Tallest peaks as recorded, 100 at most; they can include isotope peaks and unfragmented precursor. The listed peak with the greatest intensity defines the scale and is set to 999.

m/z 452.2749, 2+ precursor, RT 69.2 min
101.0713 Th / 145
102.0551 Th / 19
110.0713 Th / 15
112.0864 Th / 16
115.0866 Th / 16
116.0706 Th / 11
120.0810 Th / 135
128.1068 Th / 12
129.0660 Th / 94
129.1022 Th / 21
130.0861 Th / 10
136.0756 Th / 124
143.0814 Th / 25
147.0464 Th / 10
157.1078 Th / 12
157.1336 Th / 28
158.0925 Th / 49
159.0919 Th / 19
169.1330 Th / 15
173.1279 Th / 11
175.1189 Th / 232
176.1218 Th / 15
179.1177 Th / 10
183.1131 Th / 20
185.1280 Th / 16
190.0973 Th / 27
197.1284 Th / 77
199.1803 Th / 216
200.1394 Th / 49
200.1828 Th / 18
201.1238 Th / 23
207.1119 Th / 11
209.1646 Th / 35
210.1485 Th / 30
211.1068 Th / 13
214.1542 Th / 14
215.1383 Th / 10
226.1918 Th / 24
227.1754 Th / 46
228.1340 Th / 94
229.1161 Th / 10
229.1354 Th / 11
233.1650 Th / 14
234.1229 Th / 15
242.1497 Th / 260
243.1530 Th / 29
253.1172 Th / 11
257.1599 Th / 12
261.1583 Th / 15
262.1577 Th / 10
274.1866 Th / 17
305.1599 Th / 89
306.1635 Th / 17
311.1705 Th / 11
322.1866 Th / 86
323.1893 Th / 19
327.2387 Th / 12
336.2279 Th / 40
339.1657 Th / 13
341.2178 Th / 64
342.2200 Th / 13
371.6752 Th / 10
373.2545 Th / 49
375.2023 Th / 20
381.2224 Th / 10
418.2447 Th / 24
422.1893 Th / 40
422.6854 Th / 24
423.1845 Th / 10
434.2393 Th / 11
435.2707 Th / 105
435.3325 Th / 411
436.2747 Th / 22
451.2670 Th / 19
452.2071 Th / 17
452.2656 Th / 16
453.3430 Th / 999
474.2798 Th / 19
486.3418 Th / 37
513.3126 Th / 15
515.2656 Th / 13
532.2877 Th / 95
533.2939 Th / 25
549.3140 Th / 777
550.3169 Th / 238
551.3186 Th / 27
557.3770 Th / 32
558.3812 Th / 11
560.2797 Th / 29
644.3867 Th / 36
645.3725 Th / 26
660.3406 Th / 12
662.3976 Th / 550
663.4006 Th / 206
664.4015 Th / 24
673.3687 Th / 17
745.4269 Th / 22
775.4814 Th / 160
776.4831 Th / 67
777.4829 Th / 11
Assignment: GALINLFR
Chance of being right: 99%
Not ruled out: n/a
Mods: none; Elemental formula: C42H70N12O10; Precursor mass error: +1.6 ppm; Protein: Nucleolar GTP-binding protein 2 (Ns2, Q7JXU4); Location: 297-304; Protein's organism: Drosophila melanogaster
Assigned peaks:
ion	m/z
a2	101.0713
imm. R-NH3	112.0864
imm. F	120.0810
b2	129.0660
y1-H2O	157.1078
internal-AL-CO	157.1336
y1-NH3	158.0925
y1	175.1189
y1 isotope	176.1218
internal-AL	185.1280
internal-LI-CO	199.1803
internal-IN-CO	200.1394
internal-LI-CO isotope	200.1828
a3	214.1542
internal-LI	227.1754
internal-IN	228.1340
internal-IN isotope	229.1354
internal-LF-CO	233.1650
b3	242.1497
b3 isotope	243.1530
internal-LF	261.1583
y2-NH3	305.1599
y2-NH3 isotope	306.1635
y2	322.1866
y2 isotope	323.1893
internal-LIN	341.2178
internal-LIN isotope	342.2200
internal-NLF	375.2023
y3-NH3	418.2447
y3	435.2707
y3 isotope	436.2747
y4-NH3	532.2877
y4-NH3 isotope	533.2939
y4	549.3140
y4 isotope	550.3169
y4 2nd isotope	551.3186
y5-NH3	645.3725
y5	662.3976
y5 isotope	663.4006
y5 2nd isotope	664.4015
y6	775.4814
y6 isotope	776.4831
y6 2nd isotope	777.4829

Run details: Sampled organism(s): Drosophila melanogaster. Proteins were subjected to digestion with trypsin. Tandem mass spectra were obtained on Q Exactive by means of HCD fragmentation.